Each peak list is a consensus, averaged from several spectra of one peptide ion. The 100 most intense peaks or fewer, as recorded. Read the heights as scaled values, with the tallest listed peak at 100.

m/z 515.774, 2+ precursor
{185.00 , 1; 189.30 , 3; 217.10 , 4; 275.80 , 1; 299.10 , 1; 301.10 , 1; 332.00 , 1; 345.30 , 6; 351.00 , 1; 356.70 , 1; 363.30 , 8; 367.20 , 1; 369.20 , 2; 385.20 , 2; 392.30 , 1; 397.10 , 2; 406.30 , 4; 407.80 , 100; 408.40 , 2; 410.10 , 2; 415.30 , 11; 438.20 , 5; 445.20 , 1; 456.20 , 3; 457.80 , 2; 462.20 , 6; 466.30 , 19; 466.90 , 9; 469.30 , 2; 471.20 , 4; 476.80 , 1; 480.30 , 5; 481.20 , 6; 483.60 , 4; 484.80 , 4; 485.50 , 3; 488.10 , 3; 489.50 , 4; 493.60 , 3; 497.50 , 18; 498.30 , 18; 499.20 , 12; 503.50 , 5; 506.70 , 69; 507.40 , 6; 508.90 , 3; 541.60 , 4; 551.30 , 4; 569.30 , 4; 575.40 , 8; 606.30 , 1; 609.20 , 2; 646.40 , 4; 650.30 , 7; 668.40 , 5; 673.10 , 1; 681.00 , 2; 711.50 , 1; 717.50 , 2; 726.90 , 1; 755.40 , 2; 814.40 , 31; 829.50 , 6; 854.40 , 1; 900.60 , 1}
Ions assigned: 363.30 y3+ +SEK; 462.20 y4+ +V; 575.40 y5+ +I; 646.40 y6+ +A; 814.40 y8+ +PA; 407.80 y8++; 217.10 b2+ +DT; 385.20 b4+ +PA; 456.20 b5+ +A; 569.30 b6+ +I; 668.40 b7+ +V; 438.20 b5-H2O+; 551.30 b6-H2O+; 650.30 b7-H2O+; 506.70 prec-H2O++
Leading candidate: DTPAAIVSEK
Assignment confidence: 99%
Modified residues: none | Chemical formula: C44H75N11O17 | Matched intensity: 57% | Protein: Transcriptional activator protein rdp1 (rdp1, O13862) | Protein positions: 415-424 | Taxon: Schizosaccharomyces pombe | Order not shown by the fragments: D1-T2, P3-A4, S8-K10

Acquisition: The analysed material came from Schizosaccharomyces pombe. Method used for fragmentation: CID. Fragment masses are of low resolution, good to about 0.5 m/z.